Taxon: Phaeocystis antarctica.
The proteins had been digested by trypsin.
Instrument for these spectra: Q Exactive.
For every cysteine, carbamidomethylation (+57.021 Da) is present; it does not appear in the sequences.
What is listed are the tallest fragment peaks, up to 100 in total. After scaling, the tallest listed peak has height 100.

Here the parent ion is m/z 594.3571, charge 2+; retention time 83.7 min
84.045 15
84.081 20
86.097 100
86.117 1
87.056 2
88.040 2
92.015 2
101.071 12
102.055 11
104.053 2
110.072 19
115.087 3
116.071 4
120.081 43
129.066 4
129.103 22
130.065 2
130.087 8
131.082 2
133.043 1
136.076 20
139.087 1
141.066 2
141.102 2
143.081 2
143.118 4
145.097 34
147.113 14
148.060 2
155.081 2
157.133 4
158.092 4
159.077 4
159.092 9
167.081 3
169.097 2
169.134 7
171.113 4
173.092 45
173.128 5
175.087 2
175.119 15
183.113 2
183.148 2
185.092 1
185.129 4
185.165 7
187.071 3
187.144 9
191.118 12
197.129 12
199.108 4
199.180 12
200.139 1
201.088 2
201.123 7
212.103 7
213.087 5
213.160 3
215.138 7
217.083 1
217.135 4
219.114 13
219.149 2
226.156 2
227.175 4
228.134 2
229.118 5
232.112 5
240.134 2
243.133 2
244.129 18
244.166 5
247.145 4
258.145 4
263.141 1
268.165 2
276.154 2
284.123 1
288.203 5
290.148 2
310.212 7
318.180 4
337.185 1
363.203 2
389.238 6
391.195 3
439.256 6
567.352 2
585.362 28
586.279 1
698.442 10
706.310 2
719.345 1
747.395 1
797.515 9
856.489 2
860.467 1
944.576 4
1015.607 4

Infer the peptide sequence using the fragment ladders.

The precursor at m/z 594.3571 with charge 2+ has a neutral mass of 1186.700 Da.

y-ion series, C-terminus onward, starting at 19.018 (water plus a proton):
y1 147.113: +128.095 = K
y2 276.154: +129.041 = E
y3 389.238: +113.084 = L/I
y5 585.362: +196.124 = a mass that would fit P + V
y6 698.442: +113.080 = L/I
y7 797.515: +99.073 = V
y8 944.576: +147.061 = F
y9 1015.607: +71.031 = A
From the final y ion to the full peptide (MH+): 172.10 = a mass that would fit A + T

Series: b; read from: N-terminus; start: a proton (1.007):
b2 173.092: +172.085 = a mass that would fit A + T
b3 244.129: +71.037 = A
b4 391.195: +147.066 = F

What the steps support is <172.085>AFVL<196.124>LEK; they leave the rest open. L stands for leucine or isoleucine, which have the same mass.

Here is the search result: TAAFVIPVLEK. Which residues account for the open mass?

- TA: calculated 172.085, observed 172.085
- PV: calculated 196.121, observed 196.124
Whole peptide: calculated 1186.696 Da, measured 1186.700.

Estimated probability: 99%
What each peak is: 84.045 = immonium E-18, 84.081 = immonium K-17, 86.097 = immonium L/I, 102.055 = immonium E, 115.087 = internal-AA-28, 120.081 = immonium F, 129.103 = y1-18, 130.087 = y1-17, 143.081 = internal-AA, 145.097 = a2, 147.113 = y1, 155.081 = b2-18, 169.134 = internal-PV-28, 173.092 = b2, 185.165 = internal-VI-28, 191.118 = internal-AF-28, 197.129 = internal-PV, 213.160 = internal-VI, 215.138 = internal-LE-28, 219.114 = internal-AF, 219.149 = internal-FV-28, 243.133 = internal-LE, 244.129 = b3, 247.145 = internal-FV, 258.145 = y2-18, 276.154 = y2, 290.148 = internal-AAF, 310.212 = internal-VIP, 318.180 = internal-AFV, 363.203 = a4, 389.238 = y3, 391.195 = b4, 439.256 = internal-PVLE, 567.352 = y5-18, 585.362 = y5, 698.442 = y6, 797.515 = y7, 944.576 = y8, 1015.607 = y9